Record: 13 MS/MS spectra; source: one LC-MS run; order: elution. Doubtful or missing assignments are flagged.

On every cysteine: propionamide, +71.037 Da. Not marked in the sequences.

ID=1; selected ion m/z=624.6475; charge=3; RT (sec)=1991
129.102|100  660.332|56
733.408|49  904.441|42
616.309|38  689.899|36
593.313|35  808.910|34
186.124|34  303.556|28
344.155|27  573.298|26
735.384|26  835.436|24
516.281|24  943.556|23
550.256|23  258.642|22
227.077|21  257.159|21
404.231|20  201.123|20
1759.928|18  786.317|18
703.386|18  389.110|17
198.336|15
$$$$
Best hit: SDGM[+15.9949]SGPRPVVLSGPSGAGK
Assignment confidence: strong, 90%
Molecular formula: C77H130N24O28S; Theoretical neutral mass: 1870.9207 Da; Precursor error: -0.0 ppm; Bonds covered: 7 of 19
Marked peaks: 129.102 [y1-H2O] | 186.124 [y2-H2O] | 257.159 [y3-H2O] | 258.642 [y6²⁺] | 389.110 [b4-H2O] | 516.281 [y6] | 550.256 [b11²⁺] | 573.298 [y7] | 660.332 [y8] | 689.899 [y15²⁺] | 733.408 [y16²⁺] | 786.317 [b8-H2O] | 835.436 [y18²⁺]

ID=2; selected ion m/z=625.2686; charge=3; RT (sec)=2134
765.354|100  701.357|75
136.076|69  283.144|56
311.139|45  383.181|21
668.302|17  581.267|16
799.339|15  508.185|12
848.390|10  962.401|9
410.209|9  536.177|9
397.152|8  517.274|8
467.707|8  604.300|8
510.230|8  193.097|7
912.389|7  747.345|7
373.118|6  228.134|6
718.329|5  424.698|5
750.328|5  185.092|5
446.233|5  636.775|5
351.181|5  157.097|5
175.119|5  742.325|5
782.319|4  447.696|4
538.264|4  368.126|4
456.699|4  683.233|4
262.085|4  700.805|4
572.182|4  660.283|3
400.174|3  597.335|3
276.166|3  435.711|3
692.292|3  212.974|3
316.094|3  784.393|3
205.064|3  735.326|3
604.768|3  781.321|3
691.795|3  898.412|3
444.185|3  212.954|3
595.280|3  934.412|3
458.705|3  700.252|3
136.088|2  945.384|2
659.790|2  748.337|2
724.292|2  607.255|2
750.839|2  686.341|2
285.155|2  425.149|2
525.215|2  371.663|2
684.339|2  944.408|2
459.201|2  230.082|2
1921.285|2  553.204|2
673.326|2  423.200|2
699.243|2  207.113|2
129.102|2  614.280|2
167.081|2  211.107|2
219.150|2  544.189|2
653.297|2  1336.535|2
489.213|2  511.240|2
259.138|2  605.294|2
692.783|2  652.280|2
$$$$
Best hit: YFVQGMGYM[+31.9898]PSASM[+15.9949]TR
Assignment confidence: strong, 90%
Molecular formula: C80H120N20O26S3; Theoretical neutral mass: 1872.7845 Da; Precursor error: -0.3 ppm; Bonds covered: 11 of 15
Marked peaks: 136.076 [immonium Y] | 157.097 [int. PS-CO] | 167.081 [int. PS-H2O] | 175.119 [y1] | 185.092 [int. PS] | 228.134 [int. VQ] | 259.138 [y2-NH3] | 276.166 [y2] | 283.144 [a2] | 285.155 [int. VQG] | 311.139 [b2] | 351.181 [y7-CH4SO²⁺] | 383.181 [y7²⁺] | 410.209 [b3] | 423.200 [y3] | 446.233 [y4-CH4SO] | 510.230 [y4] | 517.274 [y5-CH4SO] | 538.264 [b4] | 581.267 [y5] | 595.280 [b5] | 604.300 [y6-CH4SO] | 668.302 [y6] | 701.357 [y7-CH4SO] | 724.292 [y13-NH3²⁺] | 747.345 [y7-H2O] | 748.337 [y7-NH3] | 750.328 [y14-CH4SO²⁺] | 765.354 [y7] | 782.319 [y14²⁺] | 1336.535 [y12]

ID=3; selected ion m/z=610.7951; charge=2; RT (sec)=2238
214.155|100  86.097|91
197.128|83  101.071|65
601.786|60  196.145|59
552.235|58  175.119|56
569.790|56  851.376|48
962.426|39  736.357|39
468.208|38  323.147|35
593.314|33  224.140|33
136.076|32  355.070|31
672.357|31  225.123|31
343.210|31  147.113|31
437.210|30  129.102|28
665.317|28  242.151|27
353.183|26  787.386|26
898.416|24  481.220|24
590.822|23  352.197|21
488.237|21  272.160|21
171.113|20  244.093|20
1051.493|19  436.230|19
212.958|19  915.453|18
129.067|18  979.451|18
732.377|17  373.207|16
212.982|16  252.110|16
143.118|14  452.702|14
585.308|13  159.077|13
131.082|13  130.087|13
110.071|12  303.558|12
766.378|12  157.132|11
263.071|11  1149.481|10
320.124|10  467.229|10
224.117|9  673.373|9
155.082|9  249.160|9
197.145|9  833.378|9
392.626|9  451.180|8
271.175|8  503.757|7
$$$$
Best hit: QIQDAIDM[+15.9949]E[+14.0157]K
Assignment confidence: strong, 90%
Molecular formula: C50H85N13O20S; Theoretical neutral mass: 1219.5755 Da; Precursor error: +0.2 ppm; Bonds covered: 7 of 9
Marked peaks: 86.097 [immonium L/I] | 101.071 [a1] | 129.102 [y1-H2O] | 130.087 [y1-NH3] | 147.113 [y1] | 214.155 [a2] | 224.140 [b2-H2O] | 225.123 [b2-NH3] | 242.151 [b2] | 244.093 [int. QD] | 263.071 [int. DM[+15.9949]] | 272.160 [y2-H2O] | 352.197 [b3-H2O] | 353.183 [b3-NH3] | 373.207 [y3-CH4SO] | 437.210 [y3] | 467.229 [b4-H2O] | 468.208 [b4-NH3] | 481.220 [y8-H2O²⁺] | 488.237 [y4-CH4SO] | 552.235 [y4] | 601.786 [precursor-H2O²⁺] | 665.317 [y5] | 672.357 [y6-CH4SO] | 736.357 [y6] | 766.378 [b7-H2O] | 787.386 [y7-CH4SO] | 833.378 [y7-H2O] | 851.376 [y7] | 962.426 [y8-NH3] | 979.451 [y8]

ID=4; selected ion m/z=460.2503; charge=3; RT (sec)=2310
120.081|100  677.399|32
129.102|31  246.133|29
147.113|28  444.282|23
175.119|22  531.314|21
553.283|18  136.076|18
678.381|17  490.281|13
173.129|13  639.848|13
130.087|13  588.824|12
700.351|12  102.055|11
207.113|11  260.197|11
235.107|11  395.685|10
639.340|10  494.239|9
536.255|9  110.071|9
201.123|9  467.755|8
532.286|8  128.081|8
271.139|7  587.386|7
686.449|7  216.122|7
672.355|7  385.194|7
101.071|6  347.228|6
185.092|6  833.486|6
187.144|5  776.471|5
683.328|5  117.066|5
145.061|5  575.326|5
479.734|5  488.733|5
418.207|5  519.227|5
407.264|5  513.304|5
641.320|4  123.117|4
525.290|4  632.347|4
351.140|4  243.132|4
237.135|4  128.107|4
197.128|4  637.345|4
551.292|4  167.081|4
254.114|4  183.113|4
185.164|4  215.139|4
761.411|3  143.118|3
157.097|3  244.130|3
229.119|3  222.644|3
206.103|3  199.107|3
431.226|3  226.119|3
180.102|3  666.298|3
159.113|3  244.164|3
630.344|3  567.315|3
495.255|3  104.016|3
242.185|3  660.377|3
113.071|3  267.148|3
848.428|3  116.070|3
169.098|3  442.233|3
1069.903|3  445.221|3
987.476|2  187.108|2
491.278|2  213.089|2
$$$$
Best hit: NNRPAFFSPSLK with an M+1 precursor
Assignment confidence: very strong, 99%
Molecular formula: C63H96N18O17; Theoretical neutral mass: 1376.7201 Da; Bonds covered: 10 of 11
Marked peaks: 120.081 [immonium F] | 129.102 [y1-H2O] | 130.087 [y1-NH3] | 147.113 [y1] | 222.644 [y4²⁺] | 242.185 [y2-H2O] | 260.197 [y2] | 347.228 [y3] | 385.194 [b3] | 444.282 [y4] | 513.304 [y5-H2O] | 525.290 [a5] | 531.314 [y5] | 536.255 [b5-NH3] | 553.283 [b5] | 575.326 [y10²⁺] | 632.347 [y11²⁺] | 660.377 [y6-H2O] | 672.355 [a6] | 678.381 [y6] | 683.328 [b6-NH3] | 700.351 [b6]

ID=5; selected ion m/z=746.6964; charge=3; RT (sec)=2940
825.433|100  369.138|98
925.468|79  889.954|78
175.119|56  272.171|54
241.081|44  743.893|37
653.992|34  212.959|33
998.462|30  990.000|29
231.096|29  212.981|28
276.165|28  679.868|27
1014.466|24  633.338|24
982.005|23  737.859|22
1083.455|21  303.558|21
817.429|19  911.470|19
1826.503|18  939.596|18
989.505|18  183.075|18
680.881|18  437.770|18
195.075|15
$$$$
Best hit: EEQAEYQLQVTLETENRR with an M+2 precursor
Assignment confidence: strong, 85%
Other possibilities: something unlisted, very weak, 15%
Molecular formula: C93H150N28O36; Theoretical neutral mass: 2235.0768 Da; Bonds covered: 7 of 17
Marked peaks: 175.119 [y1] | 231.096 [a2] | 241.081 [b2-H2O] | 369.138 [b3-H2O] | 679.868 [y11²⁺] | 743.893 [y12²⁺] | 825.433 [y13²⁺] | 889.954 [y14²⁺] | 925.468 [y15²⁺] | 989.505 [y16²⁺] | 990.000 [y16²⁺ isotope]

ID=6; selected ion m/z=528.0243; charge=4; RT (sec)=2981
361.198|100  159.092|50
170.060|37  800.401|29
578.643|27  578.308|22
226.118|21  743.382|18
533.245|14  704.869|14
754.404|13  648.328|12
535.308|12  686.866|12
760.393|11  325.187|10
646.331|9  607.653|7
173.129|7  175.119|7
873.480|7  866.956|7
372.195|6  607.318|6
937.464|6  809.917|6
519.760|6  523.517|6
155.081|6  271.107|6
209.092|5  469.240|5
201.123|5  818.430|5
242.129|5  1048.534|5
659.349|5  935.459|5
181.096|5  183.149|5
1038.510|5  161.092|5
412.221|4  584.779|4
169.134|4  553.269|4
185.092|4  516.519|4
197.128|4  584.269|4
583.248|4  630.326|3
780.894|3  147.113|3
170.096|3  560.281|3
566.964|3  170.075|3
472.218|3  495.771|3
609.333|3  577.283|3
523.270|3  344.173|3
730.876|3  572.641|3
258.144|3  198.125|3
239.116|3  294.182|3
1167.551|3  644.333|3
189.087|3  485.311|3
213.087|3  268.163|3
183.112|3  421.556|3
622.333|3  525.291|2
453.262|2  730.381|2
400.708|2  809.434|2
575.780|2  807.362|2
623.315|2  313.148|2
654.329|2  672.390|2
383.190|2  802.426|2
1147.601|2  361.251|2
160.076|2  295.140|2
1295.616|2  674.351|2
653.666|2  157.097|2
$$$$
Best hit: WTSPQVIKETHGPLGDWR with an M+2 precursor
Assignment confidence: very strong, 99%
Molecular formula: C96H143N27O27; Theoretical neutral mass: 2106.0647 Da; Bonds covered: 15 of 17
Marked peaks: 155.081 [int. GP] | 157.097 [int. SP-CO] | 159.092 [immonium W] | 161.092 [int. TS-CO] | 175.119 [y1] | 185.092 [int. SP] | 189.087 [int. TS] | 198.125 [int. PQ-CO] | 226.118 [int. PQ] | 239.116 [int. TH] | 258.144 [int. KE] | 268.163 [int. GPL] | 295.140 [int. SPQ-H2O] | 313.148 [int. SPQ] | 325.187 [int. PQV] | 344.173 [y2-NH3] | 361.198 [y2] | 372.195 [y6²⁺] | 383.190 [int. PLGD] | 400.708 [y7²⁺] | 412.221 [int. SPQV] | 469.240 [y8²⁺] | 472.218 [b4] | 519.760 [y9²⁺] | 523.270 [precursor-NH3⁴⁺] | 523.517 [precursor-NH3⁴⁺ isotope] | 533.245 [y4] | 578.308 [y15³⁺] | 578.643 [y15³⁺ isotope] | 583.248 [b5-NH3] | 607.318 [y16³⁺] | 607.653 [y16³⁺ isotope] | 646.331 [y5] | 648.328 [y11²⁺] | 704.869 [y12²⁺] | 743.382 [y6] | 754.404 [y13²⁺] | 800.401 [y7] | 809.434 [y14-H2O²⁺] | 809.917 [y14-NH3²⁺] | 818.430 [y14²⁺] | 866.956 [y15²⁺] | 937.464 [y8] | 1038.510 [y9] | 1167.551 [y10]

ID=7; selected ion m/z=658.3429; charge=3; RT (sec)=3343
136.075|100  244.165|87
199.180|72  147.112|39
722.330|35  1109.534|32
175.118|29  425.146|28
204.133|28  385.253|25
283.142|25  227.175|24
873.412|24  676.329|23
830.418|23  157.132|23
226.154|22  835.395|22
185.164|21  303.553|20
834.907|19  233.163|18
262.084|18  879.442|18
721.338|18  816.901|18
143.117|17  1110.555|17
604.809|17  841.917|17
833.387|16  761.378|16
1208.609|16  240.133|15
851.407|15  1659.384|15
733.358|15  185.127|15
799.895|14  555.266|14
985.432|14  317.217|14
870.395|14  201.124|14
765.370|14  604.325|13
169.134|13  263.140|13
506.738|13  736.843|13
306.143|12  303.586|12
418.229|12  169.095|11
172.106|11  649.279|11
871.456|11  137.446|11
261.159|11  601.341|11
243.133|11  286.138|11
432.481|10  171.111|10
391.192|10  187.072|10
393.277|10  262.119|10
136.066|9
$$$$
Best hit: LIM[+15.9949]NYLVTEGFKEAAEK with an M+1 precursor
Assignment confidence: moderate, 75%
Other possibilities: something unlisted, very weak, 25%
Marked peaks: 136.075 [immonium Y] | 147.112 [y1] | 199.180 [a2] | 227.175 [b2] | 391.192 [int. NYL] | 418.229 [y4] | 425.146 [int. M[+15.9949]NY] | 555.266 [y10²⁺] | 604.809 [y11²⁺] | 799.895 [y14²⁺] | 873.412 [y15²⁺] | 879.442 [y8] | 1109.534 [y10] | 1208.609 [y11]

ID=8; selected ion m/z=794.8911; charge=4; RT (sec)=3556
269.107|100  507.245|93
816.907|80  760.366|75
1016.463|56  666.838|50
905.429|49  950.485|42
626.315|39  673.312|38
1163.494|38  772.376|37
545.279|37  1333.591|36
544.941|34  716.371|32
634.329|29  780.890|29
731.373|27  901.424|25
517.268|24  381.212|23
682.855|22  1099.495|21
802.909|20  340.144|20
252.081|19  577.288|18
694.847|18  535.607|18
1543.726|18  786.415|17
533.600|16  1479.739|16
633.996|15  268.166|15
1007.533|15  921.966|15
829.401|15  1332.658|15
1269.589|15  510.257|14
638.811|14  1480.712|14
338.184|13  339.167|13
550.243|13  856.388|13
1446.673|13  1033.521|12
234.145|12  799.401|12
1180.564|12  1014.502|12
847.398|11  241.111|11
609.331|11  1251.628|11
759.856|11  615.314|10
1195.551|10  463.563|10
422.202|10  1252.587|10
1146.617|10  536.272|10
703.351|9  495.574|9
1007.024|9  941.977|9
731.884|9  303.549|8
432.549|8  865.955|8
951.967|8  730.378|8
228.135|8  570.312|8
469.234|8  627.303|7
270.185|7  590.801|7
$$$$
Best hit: MHAAYVRPGGVHQDLPLGLM[+15.9949]DDIYEFSK with an M+1 precursor
Assignment confidence: very strong, 99%
Molecular formula: C142H215N37O42S2; Theoretical neutral mass: 3174.5267 Da; Bonds covered: 17 of 27
Marked peaks: 234.145 [y2] | 241.111 [a2] | 268.166 [int. PLG] | 269.107 [b2] | 340.144 [b3] | 381.212 [y3] | 507.245 [b14³⁺] | 510.257 [y4] | 544.941 [b15³⁺] | 545.279 [b15³⁺ isotope] | 577.288 [b16³⁺] | 633.996 [b18³⁺] | 634.329 [b18³⁺ isotope] | 638.811 [b12²⁺] | 673.312 [b6] | 760.366 [b14²⁺] | 772.376 [y13²⁺] | 786.415 [y6] | 816.907 [b15²⁺] | 829.401 [b7] | 901.424 [y7] | 921.966 [b17²⁺] | 941.977 [b18-NH3²⁺] | 950.485 [b18²⁺] | 1007.024 [b19²⁺] | 1007.533 [b19²⁺ isotope] | 1016.463 [y8] | 1099.495 [y9-CH4SO] | 1163.494 [y9] | 1195.551 [b22²⁺] | 1333.591 [y11] | 1446.673 [y12] | 1479.739 [y13-CH4SO] | 1543.726 [y13]

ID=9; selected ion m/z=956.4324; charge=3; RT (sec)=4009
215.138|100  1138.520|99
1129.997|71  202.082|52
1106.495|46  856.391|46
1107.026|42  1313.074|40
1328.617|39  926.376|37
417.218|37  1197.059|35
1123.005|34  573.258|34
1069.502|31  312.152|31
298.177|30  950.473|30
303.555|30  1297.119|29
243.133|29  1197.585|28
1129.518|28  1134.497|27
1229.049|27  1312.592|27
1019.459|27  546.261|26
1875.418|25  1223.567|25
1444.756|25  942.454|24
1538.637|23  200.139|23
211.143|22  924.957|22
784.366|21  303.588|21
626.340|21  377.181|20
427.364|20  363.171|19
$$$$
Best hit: EISNFPTLIGHTM[+15.9949]CTYDFYEGQGR with an M+1 precursor
Assignment confidence: strong, 85%
Other possibilities: something unlisted, very weak, 15%
Molecular formula: C126H184N32O41S2; Theoretical neutral mass: 2865.2738 Da; Bonds covered: 7 of 23
Marked peaks: 202.082 [int. SN] | 215.138 [a2] | 243.133 [b2] | 312.152 [b3-H2O] | 417.218 [y4] | 546.261 [y5] | 573.258 [b5-H2O] | 856.391 [y7] | 926.376 [y15²⁺] | 1129.518 [y19-H2O²⁺] | 1129.997 [y19-NH3²⁺] | 1134.497 [y9] | 1138.520 [y19²⁺] | 1312.592 [y22²⁺]

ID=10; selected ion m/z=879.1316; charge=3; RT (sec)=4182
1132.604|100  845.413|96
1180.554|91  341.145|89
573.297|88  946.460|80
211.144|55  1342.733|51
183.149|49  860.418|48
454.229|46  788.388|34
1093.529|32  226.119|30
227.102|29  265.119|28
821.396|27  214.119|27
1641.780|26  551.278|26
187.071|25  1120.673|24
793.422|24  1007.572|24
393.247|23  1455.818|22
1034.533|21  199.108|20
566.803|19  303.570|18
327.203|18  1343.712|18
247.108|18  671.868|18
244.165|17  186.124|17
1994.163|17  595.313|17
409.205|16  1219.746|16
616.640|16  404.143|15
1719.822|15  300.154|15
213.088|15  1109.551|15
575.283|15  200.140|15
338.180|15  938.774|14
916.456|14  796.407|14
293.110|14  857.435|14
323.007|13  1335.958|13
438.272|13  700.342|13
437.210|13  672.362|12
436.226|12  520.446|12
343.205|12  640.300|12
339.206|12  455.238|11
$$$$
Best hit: VGE[+14.0157]ALVSHPEVPLISFTGSQPTAER
Assignment confidence: very weak, 25%
Other possibilities: VGEALVSHPE[+14.0157]VPLISFTGSQPTAER, very weak, 15%; something unlisted, weak, 60%
The doubt is over which residue is modified.
Marked peaks (best match): 300.154 [b3] | 566.803 [b11²⁺] | 573.297 [y5] | 671.868 [b13²⁺] | 788.388 [y7] | 793.422 [y15-NH3²⁺] | 845.413 [y8] | 857.435 [y16-H2O²⁺] | 946.460 [y9] | 1093.529 [y10] | 1132.604 [b11] | 1180.554 [y11] | 1342.733 [b13] | 1455.818 [b14]

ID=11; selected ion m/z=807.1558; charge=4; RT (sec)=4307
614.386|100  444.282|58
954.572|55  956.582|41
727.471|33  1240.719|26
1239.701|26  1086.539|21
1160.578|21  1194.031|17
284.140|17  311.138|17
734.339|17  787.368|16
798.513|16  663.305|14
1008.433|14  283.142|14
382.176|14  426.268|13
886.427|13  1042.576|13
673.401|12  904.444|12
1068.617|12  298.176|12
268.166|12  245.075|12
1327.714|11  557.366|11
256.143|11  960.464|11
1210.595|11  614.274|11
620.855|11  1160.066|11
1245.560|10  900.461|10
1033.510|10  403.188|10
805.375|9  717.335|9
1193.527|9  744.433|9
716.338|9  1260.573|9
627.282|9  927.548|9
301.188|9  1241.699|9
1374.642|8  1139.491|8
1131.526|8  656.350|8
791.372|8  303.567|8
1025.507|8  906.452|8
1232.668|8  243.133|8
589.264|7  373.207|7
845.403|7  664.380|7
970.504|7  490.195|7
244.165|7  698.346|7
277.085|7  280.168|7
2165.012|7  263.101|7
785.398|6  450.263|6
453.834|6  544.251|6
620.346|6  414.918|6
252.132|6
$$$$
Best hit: TTIEAM[+15.9949]AAVFGGTQSLHTNSFDEALGLPTVK with an M+3 precursor
Assignment confidence: moderate, 75%
Other possibilities: TTIEAM[+15.9949]AAVFGGTQSLHTN[+0.9840]SFDEALGLPTVK with an M+2 precursor, very weak, 15%; something unlisted, very weak, 10%
Deamidation and a 13C precursor both add about 1 Da.
Marked peaks (best match): 268.166 [int. GLP] | 298.176 [b3-H2O] | 426.268 [y4-H2O] | 444.282 [y4] | 557.366 [y5] | 614.386 [y6] | 663.305 [b6] | 727.471 [y7] | 734.339 [b7] | 787.368 [b8-H2O] | 798.513 [y8] | 805.375 [b8] | 886.427 [b9-H2O] | 904.444 [b9] | 906.452 [y17-NH3²⁺] | 927.548 [y9] | 1033.510 [b10-H2O] | 1042.576 [y10] | 1086.539 [y21²⁺]

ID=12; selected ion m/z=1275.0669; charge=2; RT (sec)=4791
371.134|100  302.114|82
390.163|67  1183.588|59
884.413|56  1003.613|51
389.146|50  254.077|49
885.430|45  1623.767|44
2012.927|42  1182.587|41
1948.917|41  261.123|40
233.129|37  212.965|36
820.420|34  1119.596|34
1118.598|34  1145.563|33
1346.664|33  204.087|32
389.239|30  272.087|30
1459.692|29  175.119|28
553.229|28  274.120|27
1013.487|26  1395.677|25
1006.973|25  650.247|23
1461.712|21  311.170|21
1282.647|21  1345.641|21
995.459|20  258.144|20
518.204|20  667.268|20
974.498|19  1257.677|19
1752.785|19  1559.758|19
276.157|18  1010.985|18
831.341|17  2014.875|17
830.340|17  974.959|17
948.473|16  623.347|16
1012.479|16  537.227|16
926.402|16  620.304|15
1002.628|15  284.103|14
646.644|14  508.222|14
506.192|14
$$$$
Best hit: DWSFPYEYNYGLQGGM[+15.9949]SFLEK with an M+2 precursor
Assignment confidence: strong, 95%
Molecular formula: C119H159N25O36S; Theoretical neutral mass: 2546.1100 Da; Bonds covered: 10 of 20
Marked peaks: 258.144 [y2-H2O] | 274.120 [a2] | 276.157 [y2] | 284.103 [b2-H2O] | 302.114 [b2] | 371.134 [b3-H2O] | 389.146 [b3] | 389.239 [y3] | 518.204 [b4-H2O] | 553.229 [int. PYEY] | 623.347 [y5] | 820.420 [y8-CH4SO] | 830.340 [int. PYEYNY] | 831.341 [int. PYEYNY isotope] | 884.413 [y8] | 995.459 [y9-NH3] | 1012.479 [y9] | 1013.487 [y9 isotope] | 1182.587 [y11] | 1183.588 [y11 isotope] | 1345.641 [y12] | 1459.692 [y13]

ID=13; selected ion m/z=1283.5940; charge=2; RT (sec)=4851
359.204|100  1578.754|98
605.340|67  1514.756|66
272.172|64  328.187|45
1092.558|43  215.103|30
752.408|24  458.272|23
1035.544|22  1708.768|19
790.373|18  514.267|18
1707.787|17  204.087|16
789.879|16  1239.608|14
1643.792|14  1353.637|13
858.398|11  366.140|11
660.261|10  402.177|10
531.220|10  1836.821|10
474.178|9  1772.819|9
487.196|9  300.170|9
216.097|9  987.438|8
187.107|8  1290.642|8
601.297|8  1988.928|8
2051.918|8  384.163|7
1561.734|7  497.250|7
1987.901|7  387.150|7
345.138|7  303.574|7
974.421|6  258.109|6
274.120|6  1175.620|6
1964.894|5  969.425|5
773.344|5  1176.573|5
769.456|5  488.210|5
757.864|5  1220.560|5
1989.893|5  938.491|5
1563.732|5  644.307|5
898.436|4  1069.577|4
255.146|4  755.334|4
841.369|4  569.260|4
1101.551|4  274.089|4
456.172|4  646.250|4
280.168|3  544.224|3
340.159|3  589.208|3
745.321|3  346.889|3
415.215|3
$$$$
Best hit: DVIWSQEEPQNM[+15.9949]GPWFFVSPR with an M+1 precursor
Assignment confidence: very strong, 99%
Molecular formula: C118H165N29O34S; Theoretical neutral mass: 2564.1794 Da; Bonds covered: 17 of 20
Marked peaks: 187.107 [a2] | 215.103 [b2] | 216.097 [int. SQ] | 255.146 [y2-NH3] | 258.109 [int. QE] | 272.172 [y2] | 274.120 [int. WS] | 300.170 [int. IW] | 328.187 [b3] | 340.159 [int. PQN] | 345.138 [int. SQE] | 359.204 [y3] | 384.163 [int. WSQ-H2O] | 387.150 [int. QEE] | 402.177 [int. WSQ] | 458.272 [y4] | 487.196 [int. PQNM[+15.9949]] | 514.267 [b4] | 531.220 [int. WSQE] | 601.297 [b5] | 605.340 [y5] | 752.408 [y6] | 789.879 [y13²⁺] | 841.369 [b7-NH3] | 858.398 [b7] | 938.491 [y7] | 969.425 [b8-H2O] | 987.438 [b8] | 1035.544 [y8] | 1092.558 [y9] | 1239.608 [y10] | 1353.637 [y11] | 1514.756 [y13-CH4SO] | 1561.734 [y13-NH3] | 1578.754 [y13] | 1643.792 [y14-CH4SO] | 1707.787 [y14] | 1836.821 [y15] | 1964.894 [y16] | 2051.918 [y17]

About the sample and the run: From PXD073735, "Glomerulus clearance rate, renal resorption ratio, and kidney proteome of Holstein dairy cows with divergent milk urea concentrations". The sample comes from Bos taurus. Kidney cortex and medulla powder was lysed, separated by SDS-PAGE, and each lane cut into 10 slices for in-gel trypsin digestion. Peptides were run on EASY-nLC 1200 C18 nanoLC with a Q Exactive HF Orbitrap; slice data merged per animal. Recorded for this sample: strain: German Holstein; material: kidney cortex and medulla; medium: total mixed ration, 15% crude protein. Proteolysis: trypsin. Tandem mass spectra were obtained on Q Exactive HF.